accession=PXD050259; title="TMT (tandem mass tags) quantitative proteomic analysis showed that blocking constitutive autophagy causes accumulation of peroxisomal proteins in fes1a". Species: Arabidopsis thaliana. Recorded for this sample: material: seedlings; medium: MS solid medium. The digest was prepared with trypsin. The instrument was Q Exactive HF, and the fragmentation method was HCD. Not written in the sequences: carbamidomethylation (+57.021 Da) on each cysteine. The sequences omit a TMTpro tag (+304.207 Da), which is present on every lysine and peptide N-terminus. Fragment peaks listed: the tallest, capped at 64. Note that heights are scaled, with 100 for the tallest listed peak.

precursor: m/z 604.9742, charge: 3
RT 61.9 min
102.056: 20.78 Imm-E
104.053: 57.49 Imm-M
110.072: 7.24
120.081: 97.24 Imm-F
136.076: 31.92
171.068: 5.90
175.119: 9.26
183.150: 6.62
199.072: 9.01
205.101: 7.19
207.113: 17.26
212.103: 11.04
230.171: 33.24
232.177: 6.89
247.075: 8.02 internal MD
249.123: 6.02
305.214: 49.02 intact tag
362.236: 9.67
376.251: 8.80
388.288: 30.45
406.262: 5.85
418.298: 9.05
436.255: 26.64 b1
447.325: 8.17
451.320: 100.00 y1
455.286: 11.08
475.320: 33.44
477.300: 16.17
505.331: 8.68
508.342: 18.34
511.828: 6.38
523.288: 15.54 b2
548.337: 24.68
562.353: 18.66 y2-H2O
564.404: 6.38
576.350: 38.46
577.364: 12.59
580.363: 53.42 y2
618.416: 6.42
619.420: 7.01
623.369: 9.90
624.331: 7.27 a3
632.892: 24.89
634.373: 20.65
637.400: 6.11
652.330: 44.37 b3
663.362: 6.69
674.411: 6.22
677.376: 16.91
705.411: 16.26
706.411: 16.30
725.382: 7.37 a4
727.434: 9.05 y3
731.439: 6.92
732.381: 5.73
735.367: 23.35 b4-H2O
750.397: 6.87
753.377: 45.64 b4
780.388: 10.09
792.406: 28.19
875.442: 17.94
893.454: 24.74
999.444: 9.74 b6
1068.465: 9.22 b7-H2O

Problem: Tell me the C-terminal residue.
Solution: That is lysine (K).

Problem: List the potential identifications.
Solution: MSETMDSFEK [99%]

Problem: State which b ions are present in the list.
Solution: b1, b2, b3, b4 and b6.

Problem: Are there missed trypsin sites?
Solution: Missed sites: 0.

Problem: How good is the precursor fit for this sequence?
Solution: Using the theoretical m/z of 604.9716, one obtains an error of +4.2 ppm.